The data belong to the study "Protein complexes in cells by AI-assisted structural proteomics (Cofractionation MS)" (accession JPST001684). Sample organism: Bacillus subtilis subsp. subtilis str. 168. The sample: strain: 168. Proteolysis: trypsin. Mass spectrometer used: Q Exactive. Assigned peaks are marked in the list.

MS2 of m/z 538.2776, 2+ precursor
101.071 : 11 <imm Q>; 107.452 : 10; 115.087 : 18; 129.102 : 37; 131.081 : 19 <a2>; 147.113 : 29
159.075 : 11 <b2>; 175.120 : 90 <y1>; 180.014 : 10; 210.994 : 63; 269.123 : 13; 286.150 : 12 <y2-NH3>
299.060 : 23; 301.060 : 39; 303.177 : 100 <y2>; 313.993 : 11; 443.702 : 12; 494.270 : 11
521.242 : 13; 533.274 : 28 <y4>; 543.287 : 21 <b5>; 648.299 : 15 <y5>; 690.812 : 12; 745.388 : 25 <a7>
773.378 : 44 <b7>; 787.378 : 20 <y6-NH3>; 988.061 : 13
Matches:
#1 ASLRDTEQR (prob. 99%)
Formula: C42H74N16O17
Mass error: -1.1 ppm
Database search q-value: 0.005
Protein: Negative regulator of genetic competence ClpC/MecB (clpC, P37571)
Stretches of unproven order: A1-S2, L3-R4, T6-E7